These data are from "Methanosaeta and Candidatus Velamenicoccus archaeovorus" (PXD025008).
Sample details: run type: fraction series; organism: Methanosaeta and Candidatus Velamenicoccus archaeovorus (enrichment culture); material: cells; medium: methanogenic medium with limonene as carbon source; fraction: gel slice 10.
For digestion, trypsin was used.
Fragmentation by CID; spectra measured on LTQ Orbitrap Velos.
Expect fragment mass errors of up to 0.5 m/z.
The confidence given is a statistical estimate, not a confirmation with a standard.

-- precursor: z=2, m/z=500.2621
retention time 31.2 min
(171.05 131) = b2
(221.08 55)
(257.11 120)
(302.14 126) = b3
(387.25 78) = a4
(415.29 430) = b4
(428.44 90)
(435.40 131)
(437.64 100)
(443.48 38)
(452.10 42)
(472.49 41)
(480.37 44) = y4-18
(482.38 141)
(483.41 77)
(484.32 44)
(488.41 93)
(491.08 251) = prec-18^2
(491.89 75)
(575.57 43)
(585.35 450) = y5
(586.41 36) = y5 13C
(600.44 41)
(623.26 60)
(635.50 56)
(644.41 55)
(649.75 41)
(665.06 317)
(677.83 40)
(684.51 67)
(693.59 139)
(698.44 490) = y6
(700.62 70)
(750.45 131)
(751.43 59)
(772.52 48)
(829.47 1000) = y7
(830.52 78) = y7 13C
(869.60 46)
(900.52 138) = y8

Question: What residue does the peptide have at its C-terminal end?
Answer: Lysine, symbol K.

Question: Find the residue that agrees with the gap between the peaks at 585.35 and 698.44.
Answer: The gap equals 113.09 and corresponds to leucine or isoleucine (L/I), which has a residue mass of 113.08.

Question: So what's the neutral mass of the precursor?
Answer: 998.510 Da, which is the difference m/z − 1.00728 multiplied by 2.

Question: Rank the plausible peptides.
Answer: VAMLSYSTK, probability 99%

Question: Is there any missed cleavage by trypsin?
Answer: Count: 0.

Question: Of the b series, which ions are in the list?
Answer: b2, b3 and b4.

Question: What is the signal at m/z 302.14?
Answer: That's b3 at m/z 302.14, in other words the first 3 residues (VAM), charge 1+.